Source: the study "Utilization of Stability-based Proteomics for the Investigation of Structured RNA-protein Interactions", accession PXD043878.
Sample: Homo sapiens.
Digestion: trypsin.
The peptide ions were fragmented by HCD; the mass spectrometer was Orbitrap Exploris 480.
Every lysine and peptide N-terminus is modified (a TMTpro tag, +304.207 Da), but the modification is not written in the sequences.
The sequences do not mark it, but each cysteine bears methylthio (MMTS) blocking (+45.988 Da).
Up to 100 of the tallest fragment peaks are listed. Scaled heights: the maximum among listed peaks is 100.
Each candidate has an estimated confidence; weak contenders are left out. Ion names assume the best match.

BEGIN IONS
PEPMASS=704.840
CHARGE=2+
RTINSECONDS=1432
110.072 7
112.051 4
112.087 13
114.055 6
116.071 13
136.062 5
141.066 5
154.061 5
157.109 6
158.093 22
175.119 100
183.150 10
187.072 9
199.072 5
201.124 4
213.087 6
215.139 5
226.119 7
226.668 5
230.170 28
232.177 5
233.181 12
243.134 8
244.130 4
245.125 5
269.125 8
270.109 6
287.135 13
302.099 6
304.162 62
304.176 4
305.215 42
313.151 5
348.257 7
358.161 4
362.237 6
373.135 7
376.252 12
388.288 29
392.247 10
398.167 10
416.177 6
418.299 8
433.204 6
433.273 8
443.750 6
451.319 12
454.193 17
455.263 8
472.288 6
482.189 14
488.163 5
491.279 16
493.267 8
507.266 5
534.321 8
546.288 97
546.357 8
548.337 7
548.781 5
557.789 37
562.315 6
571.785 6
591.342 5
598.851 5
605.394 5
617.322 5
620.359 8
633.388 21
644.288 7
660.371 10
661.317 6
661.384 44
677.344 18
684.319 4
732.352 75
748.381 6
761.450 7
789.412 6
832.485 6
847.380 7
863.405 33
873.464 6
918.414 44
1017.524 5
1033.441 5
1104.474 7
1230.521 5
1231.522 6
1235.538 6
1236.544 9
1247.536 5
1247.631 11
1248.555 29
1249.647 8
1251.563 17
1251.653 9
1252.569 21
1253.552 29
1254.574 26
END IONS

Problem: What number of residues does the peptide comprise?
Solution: Residues: 10.

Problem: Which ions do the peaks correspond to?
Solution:
  175.12 y1 +R
  304.16 y2 +E
  433.20 y3 +E
  546.29 y4 +L
  661.32 y5 +D
  732.35 y6 +A
  847.38 y7 +D
  918.41 y8 +A
  1033.44 y9 +D
  376.25 b1 +A
  491.28 b2 +D
  562.32 b3 +A
  677.34 b4 +D
  748.38 b5 +A
  863.41 b6 +D
  157.11 y1-H2O
  158.09 y1-NH3
  287.14 y2-NH3
  416.18 y3-NH3
  644.29 y5-NH3
  348.26 a1
  534.32 a3
  187.07 int. DA
  215.14 int. LE-CO
  243.13 int. LE
  302.10 int. DAD
  358.16 int. DLE
  373.14 int. DADA
  112.09 imm. R-NH3
  305.22 tag ion

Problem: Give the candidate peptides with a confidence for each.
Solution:
- ADADADLEER, secure, 99%

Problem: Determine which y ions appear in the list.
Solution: y1, y2, y3, y4, y5, y6, y7, y8 and y9.